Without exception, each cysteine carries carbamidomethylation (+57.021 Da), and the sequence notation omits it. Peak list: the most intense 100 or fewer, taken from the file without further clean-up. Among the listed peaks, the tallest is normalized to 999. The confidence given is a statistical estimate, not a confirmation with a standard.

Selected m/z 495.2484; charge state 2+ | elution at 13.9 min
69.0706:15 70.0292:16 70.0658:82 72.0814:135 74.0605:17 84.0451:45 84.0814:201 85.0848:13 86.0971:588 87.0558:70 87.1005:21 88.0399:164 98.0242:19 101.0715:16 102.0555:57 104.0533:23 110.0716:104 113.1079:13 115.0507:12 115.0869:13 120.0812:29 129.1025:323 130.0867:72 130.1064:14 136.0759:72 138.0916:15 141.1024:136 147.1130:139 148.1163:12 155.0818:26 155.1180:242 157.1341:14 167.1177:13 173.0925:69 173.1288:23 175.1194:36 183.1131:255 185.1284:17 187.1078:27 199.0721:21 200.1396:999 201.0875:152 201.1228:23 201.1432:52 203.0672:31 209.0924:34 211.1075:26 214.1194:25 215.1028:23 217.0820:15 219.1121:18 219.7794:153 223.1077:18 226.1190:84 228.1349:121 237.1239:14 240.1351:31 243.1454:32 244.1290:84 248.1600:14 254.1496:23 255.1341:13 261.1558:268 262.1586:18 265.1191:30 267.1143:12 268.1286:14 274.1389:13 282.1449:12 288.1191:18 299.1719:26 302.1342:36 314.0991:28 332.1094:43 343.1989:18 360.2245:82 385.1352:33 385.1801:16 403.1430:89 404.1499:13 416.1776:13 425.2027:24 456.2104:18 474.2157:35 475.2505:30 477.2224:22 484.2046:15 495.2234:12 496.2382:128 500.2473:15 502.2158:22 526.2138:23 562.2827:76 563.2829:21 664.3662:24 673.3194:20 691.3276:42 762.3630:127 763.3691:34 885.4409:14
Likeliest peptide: NIAESDVNK
Confidence: high, 99%
Modifications: none
Elemental formula: C40H68N12O17
Calculated mass: 988.4825 Da
Mass error: -0.3 ppm
Matched intensity: 69%
Backbone bonds with an ion: 7 of 8
Protein: Heat shock protein 90, putative (PF3D7_1443900, Q8IL32)
Protein's organism: Plasmodium falciparum
What each peak is: y1 147.1130, y2 261.1558, y3 360.2245, y4 475.2505, y5 562.2827, y6 691.3276, y7 762.3630, b2 228.1349, b3 299.1719, y1-H2O 129.1025, y1-NH3 130.0867, y2-H2O 243.1454, y2-NH3 244.1290, y3-NH3 343.1989, y6-H2O 673.3194, b2-NH3 211.1075, b3-NH3 282.1449, a1 87.0558, a2 200.1396, internal IA-CO 157.1341, internal AE-CO 173.0925, internal IA 185.1284, internal DV-CO 187.1078, internal ES-H2O 199.0721, internal AE 201.0875, internal SD 203.0672, internal VN 214.1194, internal DV 215.1028, internal ES 217.0820, internal AES 288.1191, internal SDV 302.1342, internal ESD-H2O 314.0991, internal ESD 332.1094, internal AESD 403.1430, internal SDVN 416.1776, immonium V 72.0814, immonium E-H2O 84.0451, immonium K-NH3 84.0814, immonium L/I 86.0971, immonium D 88.0399, immonium E 102.0555, immonium K-NH3 isotope 85.0848, immonium L/I isotope 87.1005, y1-H2O isotope 130.1064, y1 isotope 148.1163, a2 isotope 201.1432, y2 isotope 262.1586, internal AESD isotope 404.1499, y5 isotope 563.2829, y7 isotope 763.3691

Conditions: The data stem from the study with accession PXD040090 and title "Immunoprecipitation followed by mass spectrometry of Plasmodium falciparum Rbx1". organism=Plasmodium falciparum 3D7. Interaction partners of the Plasmodium falciparum RING-box protein Rbx1 were identified by Myc-Trap immunoprecipitation from parasites episomally expressing myc-tagged PfRbx1. Wild type D10 parasites processed the same way served as the control, with three experiments each. Sample conditions: genotype: episomal PfRbx1-myc expression; treatment: Myc-Trap immunoprecipitation; extract: anti-Myc immunoprecipitate eluate. Proteolysis: trypsin. Acquired on Q Exactive HF with HCD.